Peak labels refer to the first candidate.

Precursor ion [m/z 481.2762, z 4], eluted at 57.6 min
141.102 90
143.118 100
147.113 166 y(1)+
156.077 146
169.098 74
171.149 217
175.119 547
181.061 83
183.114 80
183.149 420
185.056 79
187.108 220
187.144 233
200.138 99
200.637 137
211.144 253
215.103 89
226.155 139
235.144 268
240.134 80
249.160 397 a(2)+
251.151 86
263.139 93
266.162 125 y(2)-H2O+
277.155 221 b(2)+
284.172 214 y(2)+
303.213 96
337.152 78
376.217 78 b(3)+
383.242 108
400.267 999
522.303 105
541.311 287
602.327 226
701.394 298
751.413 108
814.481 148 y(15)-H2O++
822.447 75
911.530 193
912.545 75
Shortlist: {"IYVVDVGTEPRAPKLHK": 0.90}
Chemical formula: C88H144N24O24
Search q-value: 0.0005
Observed mass: 1921.076 Da
Order not shown by the fragments: I1-Y2, V4-L15

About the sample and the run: Sample organism: Equus caballus. The digestion used trypsin. Fragmented by HCD.